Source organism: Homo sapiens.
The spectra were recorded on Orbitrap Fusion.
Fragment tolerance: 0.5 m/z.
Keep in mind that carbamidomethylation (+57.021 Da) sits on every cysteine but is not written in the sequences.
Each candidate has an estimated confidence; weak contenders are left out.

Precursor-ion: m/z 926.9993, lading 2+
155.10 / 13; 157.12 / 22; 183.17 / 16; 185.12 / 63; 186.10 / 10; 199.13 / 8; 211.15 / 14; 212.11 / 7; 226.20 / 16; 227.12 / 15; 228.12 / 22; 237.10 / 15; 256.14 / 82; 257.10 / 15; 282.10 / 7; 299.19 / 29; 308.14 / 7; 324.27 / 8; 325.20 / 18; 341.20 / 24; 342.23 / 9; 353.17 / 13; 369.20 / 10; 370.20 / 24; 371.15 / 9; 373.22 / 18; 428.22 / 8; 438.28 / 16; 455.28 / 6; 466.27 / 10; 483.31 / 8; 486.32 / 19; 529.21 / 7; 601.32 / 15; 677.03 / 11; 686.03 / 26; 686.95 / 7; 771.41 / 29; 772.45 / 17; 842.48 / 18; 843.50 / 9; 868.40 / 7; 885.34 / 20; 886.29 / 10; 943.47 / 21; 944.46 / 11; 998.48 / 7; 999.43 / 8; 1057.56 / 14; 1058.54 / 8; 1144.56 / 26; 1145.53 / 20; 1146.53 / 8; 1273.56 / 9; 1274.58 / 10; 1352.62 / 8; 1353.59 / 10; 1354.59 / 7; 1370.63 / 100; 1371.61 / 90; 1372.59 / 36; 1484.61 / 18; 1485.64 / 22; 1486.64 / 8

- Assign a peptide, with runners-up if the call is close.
  LAALNPESNTAGLDIFAK(+8) (very high)

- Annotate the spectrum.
  155.10 → y1
157.12 → a2
185.12 → b2
226.20 → y2
228.12 → a3
256.14 → b3
341.20 → a4
369.20 → b4
373.22 → y3
455.28 → a5
466.27 → b5-NH3
483.31 → b5
486.32 → y4
529.21 → y10++
601.32 → y5
677.03 → y13-H2O++
686.03 → y13++
771.41 → y7
772.45 → y7 isotope
842.48 → y8
843.50 → y8 isotope
943.47 → y9
944.46 → y9 isotope
1057.56 → y10
1058.54 → y10 isotope
1144.56 → y11
1145.53 → y11 isotope
1273.56 → y12
1352.62 → y13-H2O
1353.59 → y13-NH3
1354.59 → y13-NH3 isotope
1370.63 → y13
1371.61 → y13 isotope
1484.61 → y14

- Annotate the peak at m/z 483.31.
  The peak at m/z 483.31 is b5: the first 5 residues (LAALN), charge 1+.

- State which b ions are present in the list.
  b2, b3, b4 and b5.

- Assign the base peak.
  m/z 1370.63 is assigned as y13, that is, the last 13 residues (PESNTAGLDIFAK), charge 1+.